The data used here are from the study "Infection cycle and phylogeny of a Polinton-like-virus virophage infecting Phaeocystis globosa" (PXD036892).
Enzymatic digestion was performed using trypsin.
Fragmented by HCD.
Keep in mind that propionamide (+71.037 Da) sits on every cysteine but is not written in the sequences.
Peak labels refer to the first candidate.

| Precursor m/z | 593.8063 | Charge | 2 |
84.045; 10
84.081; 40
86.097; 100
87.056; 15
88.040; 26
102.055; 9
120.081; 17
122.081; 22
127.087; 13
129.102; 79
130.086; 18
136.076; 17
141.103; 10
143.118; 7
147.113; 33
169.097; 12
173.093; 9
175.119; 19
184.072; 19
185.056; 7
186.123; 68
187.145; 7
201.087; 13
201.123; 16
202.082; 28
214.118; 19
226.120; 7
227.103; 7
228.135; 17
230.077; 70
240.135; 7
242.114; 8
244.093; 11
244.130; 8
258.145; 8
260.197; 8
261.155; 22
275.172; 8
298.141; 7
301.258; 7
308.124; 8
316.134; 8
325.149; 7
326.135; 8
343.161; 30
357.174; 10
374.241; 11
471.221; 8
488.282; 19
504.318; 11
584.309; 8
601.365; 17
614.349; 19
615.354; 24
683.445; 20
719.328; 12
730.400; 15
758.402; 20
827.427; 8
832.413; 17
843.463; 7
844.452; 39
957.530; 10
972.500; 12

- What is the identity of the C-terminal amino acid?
  That is lysine (K).

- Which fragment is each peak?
  immonium E-H2O 84.045; immonium K-NH3 84.081; immonium L/I 86.097; a1 87.056; immonium D 88.040; immonium E 102.055; y1-H2O 129.102; y1-NH3 130.086; y1 147.113; a2 202.082; b2 230.077; y2-NH3 244.130; y2 261.155; b3-H2O 325.149; b3-NH3 326.135; b3 343.161; internal INE 357.174; y3 374.241; internal NELN 471.221; y4 488.282; y5 601.365; y7-NH3 827.427; y7 844.452; y8 957.530

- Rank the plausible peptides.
  NDINELNLNK (99%)

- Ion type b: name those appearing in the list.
  b2 and b3.

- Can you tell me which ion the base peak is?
  Peak at m/z 86.097, assigned immonium L/I: the immonium ion of leucine or isoleucine.

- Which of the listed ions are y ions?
  y1, y2, y3, y4, y5, y7 and y8.

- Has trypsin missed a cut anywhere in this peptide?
  No site was missed.